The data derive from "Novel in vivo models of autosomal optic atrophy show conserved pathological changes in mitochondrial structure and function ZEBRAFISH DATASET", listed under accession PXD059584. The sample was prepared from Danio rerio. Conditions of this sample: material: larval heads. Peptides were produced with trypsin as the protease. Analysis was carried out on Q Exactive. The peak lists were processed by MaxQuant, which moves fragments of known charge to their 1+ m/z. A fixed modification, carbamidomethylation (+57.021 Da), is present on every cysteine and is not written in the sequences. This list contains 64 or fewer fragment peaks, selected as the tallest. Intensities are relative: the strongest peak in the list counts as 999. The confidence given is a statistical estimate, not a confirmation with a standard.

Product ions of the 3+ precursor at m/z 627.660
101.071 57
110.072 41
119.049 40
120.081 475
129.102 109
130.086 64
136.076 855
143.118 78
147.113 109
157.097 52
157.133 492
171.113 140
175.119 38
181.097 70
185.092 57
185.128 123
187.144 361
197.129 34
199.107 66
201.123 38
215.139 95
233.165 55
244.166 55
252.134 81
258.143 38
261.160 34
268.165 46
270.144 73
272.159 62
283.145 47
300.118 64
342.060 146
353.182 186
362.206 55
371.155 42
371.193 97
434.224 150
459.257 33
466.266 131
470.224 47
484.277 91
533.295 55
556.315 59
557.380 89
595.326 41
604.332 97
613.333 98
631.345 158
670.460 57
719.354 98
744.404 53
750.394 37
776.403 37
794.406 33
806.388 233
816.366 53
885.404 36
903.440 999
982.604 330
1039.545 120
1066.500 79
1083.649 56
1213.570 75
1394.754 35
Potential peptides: {"AIPTATIFYPSDAVSAEK": "90%", "AIPTTAIFYPSDAVSAEK": "5%"}
Calculated mass: 1879.9567 Da
Backbone bonds with an ion: 10 of 17
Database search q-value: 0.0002
Protein's organism: Danio rerio
Residues whose order the peaks leave open: A1-I2, P3-I7, S15-E17
Assignments, assuming the first: 147.113 [y1 +K], 434.224 [y4 +SAE], 533.295 [y5 +V], 604.332 [y6 +A], 719.354 [y7 +D], 806.388 [y8 +S], 903.440 [y9 +P], 1066.500 [y10 +Y], 1213.570 [y11 +F], 185.128 [b2 +AI], 129.102 [y1-H2O], 130.086 [y1-NH3], 258.143 [y2-H2O], 157.133 [a2], 143.118 [AV-CO internal], 157.097 [PS-CO internal], 171.113 [AV internal], 181.097 [PT-H2O internal], 185.092 [PS internal], 187.144 [TI-CO internal], 197.129 [TI-H2O internal], 199.107 [PT internal], 215.139 [TI internal], 233.165 [IF-CO internal], 252.134 [PTA-H2O internal], 261.160 [IF internal], 270.144 [PTA internal], 300.118 [PSD internal], 362.206 [TIF internal], 371.155 [PSDA internal], 371.193 [PTAT internal], 470.224 [PSDAV internal], 484.277 [PTATI internal], 631.345 [PTATIF internal], 120.081 [immonium F], 136.076 [immonium Y]